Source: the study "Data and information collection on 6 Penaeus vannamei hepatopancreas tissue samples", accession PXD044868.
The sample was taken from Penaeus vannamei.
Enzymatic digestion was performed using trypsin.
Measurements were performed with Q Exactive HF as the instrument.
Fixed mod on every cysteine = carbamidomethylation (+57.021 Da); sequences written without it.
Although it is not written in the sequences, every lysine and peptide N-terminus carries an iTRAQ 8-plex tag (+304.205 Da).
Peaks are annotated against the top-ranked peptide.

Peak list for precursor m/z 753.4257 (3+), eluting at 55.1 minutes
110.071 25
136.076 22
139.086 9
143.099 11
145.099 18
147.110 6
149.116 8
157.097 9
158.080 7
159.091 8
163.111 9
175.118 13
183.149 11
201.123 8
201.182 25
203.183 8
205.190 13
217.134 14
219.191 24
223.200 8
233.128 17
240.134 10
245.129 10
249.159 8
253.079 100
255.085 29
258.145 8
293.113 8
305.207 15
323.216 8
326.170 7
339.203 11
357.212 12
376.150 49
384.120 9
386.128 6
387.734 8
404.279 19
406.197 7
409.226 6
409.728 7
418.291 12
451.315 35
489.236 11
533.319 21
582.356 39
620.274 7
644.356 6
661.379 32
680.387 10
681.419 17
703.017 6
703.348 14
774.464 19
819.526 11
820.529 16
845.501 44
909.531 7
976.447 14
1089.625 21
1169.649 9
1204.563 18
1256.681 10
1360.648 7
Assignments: 451.315 -> y1; 582.356 -> y2; 681.419 -> y3; 909.531 -> y5; 1169.649 -> y7; 404.279 -> b1; 533.319 -> b2; 661.379 -> b3; 774.464 -> b4; 845.501 -> b5; 1089.625 -> b7; 644.356 -> b3-NH3; 376.150 -> int. PYD; 489.236 -> int. PYDL; 136.076 -> immonium Y
First choice: VEQIAPFPYDLVMK
Conf.: near certain
Next best: nothing close
Mods: only the fixed ones
Chemical formula: C92[13C]14H168N22[15N]2O27S
Monoisotopic mass: 2257.2642 Da
Precursor mass error: -3.9 ppm
Bond coverage: 10 of 13
Source protein: oxoglutarate dehydrogenase (succinyl-transferring) (C7M84_000101, A0A3R7MFH7)
Location: 684-697
Measured neutral mass: 2257.255 Da